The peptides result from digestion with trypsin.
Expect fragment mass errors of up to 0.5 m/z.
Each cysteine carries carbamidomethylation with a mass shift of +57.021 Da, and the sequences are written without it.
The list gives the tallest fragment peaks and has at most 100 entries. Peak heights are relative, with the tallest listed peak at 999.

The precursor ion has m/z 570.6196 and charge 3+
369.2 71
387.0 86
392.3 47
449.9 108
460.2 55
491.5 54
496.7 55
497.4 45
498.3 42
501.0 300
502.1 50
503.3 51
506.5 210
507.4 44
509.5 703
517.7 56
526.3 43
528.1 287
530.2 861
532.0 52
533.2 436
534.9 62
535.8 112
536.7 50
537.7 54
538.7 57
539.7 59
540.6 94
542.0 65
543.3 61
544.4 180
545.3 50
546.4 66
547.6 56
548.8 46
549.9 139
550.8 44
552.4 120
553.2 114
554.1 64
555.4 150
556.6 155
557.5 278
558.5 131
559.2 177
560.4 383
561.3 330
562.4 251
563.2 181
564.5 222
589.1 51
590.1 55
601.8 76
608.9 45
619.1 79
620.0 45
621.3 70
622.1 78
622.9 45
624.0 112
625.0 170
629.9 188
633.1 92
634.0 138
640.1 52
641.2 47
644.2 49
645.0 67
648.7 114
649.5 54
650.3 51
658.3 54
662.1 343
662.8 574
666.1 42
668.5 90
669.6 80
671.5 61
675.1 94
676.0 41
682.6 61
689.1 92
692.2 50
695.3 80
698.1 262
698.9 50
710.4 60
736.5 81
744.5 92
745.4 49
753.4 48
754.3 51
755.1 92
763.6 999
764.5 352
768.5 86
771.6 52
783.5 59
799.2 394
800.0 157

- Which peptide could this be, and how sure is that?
    IAMEQHPFHLHGHR | confident, 98%

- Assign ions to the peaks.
  369.2 = y3, 501.0 = y8^2+, 509.5 = y12^3+, 533.2 = y13^3+, 698.1 = y11^2+, 710.4 = b6, 763.6 = y12^2+, 768.5 = b13^2+, 799.2 = y13^2+

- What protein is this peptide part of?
  Laccase (CHLRE_01g031500v5, A0A2K3E6T3), residues 589 to 602.